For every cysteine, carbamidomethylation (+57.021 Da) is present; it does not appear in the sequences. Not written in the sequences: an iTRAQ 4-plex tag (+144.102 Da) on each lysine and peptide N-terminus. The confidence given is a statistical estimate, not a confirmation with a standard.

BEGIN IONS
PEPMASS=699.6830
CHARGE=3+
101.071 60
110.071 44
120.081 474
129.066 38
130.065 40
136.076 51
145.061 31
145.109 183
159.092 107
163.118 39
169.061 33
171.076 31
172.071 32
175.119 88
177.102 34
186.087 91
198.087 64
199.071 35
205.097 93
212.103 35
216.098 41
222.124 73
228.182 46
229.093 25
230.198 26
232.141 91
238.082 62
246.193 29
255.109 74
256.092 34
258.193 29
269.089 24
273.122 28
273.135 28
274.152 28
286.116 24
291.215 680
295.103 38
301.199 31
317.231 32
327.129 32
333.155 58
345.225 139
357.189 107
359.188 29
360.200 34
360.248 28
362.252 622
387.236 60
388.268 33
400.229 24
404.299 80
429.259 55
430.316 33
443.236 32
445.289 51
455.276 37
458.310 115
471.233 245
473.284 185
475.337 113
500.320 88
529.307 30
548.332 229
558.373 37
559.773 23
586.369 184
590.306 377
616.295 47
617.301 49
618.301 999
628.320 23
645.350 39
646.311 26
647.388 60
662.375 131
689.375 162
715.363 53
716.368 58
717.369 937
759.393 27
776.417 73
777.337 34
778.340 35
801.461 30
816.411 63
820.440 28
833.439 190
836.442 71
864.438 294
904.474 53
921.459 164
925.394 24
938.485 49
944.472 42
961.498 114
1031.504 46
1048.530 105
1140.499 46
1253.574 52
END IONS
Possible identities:
#1 PDNFVFGQSGAGNNWAK | 99%
Modifications: only the fixed ones; Calculated mass: 2096.0319 Da; Precursor mass error: -2.3 ppm; Explained intensity: 72%; Cleavages seen: 15 of 16
Interpreted peaks: 101.071 Q immonium, 120.081 F immonium, 129.066 GA internal, 145.061 SG internal, 145.109 tag ion, 159.092 W immonium, 172.071 GN internal, 177.102 FG-CO internal, 186.087 GQ internal, 198.087 QS-H2O internal, 205.097 FG internal, 216.098 QS internal, 229.093 NN internal, 255.109 GQS-H2O internal, 273.122 GQS internal, 286.116 GNN internal, 291.215 y(1), 333.155 FGQ internal, 345.225 y(2)-NH3, 357.189 b(2), 362.252 y(2), 443.236 a(3), 471.233 b(3), 548.332 y(3), 590.306 a(4), 618.301 b(4), 645.350 y(4)-NH3, 662.375 y(4), 689.375 a(5), 717.369 b(5), 759.393 y(5)-NH3, 776.417 y(5), 816.411 y(6)-NH3, 833.439 y(6), 836.442 a(6), 864.438 b(6), 904.474 y(7), 921.459 b(7), 944.472 y(8)-NH3, 961.498 y(8), 1031.504 b(8)-H2O, 1048.530 y(9)

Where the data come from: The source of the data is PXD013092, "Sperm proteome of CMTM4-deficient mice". The sample was prepared from Mus musculus. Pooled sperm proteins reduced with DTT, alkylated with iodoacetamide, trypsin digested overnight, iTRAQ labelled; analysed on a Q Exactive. The sample: material: sperm; itraq mix: Cmtm4 knockout and wild type. The sample was digested using trypsin. Mass spectrometer used: Q Exactive.